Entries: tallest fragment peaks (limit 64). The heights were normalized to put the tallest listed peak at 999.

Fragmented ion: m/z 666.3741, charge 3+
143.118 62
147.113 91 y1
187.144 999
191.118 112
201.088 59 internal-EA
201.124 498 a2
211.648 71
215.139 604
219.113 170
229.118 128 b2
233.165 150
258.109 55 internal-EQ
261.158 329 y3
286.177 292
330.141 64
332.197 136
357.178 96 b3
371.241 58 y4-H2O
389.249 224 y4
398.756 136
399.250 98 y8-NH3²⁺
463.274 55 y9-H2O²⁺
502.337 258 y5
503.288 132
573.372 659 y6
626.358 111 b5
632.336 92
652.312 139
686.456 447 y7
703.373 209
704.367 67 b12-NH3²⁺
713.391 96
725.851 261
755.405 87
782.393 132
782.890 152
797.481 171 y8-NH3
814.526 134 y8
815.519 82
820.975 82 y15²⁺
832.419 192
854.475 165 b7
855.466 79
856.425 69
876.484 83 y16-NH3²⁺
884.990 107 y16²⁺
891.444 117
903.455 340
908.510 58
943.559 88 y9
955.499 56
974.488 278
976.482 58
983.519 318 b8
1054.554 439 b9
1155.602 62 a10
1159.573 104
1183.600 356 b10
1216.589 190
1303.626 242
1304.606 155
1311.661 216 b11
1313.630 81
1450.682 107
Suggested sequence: DLQLRLDEAEQLALKGGK (confidence 99%)
PTMs: none; Molecular formula: C86H149N25O29; Precursor mass error: +2.6 ppm; Bonds covered: 13 of 17; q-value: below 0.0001; Species: Mus musculus; Measured neutral mass: 1996.100 Da; Order taken from the database: D1-L2, L4-R5, L6-D7

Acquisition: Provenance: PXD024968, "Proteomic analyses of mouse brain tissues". The sample is from Mus musculus. Tissue proteins run briefly into an SDS-PAGE gel, single band excised, trypsin digested; label-free shotgun LC-MS/MS on a Q Exactive HF; Mascot search against mouse SwissProt. Proteolysis: trypsin. Data were collected with HCD fragmentation on Q Exactive HF.